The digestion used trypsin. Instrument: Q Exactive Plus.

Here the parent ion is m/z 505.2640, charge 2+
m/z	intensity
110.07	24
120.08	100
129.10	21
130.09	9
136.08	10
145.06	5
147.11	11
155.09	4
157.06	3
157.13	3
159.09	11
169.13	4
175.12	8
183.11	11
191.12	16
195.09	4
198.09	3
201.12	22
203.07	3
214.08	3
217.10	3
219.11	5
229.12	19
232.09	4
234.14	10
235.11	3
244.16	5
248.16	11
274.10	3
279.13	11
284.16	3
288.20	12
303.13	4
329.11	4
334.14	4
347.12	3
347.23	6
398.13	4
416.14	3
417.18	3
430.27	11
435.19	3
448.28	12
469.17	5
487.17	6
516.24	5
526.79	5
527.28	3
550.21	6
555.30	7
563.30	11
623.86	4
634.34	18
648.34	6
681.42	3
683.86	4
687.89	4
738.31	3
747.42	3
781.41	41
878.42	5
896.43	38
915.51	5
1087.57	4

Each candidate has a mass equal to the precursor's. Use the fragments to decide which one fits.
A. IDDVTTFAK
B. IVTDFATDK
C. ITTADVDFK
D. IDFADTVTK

Answer: D

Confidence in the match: 0.99
Annotated peaks:
  120.08 immonium F
  129.10 y1-18
  130.09 y1-17
  147.11 y1
  191.12 internal-FA-28
  201.12 a2
  219.11 internal-FA
  229.12 b2
  248.16 y2
  334.14 internal-DFA
  347.23 y3
  430.27 y4-18
  435.19 internal-FADT
  448.28 y4
  563.30 y5
  634.34 y6
  781.41 y7
  878.42 y8-18
  896.43 y8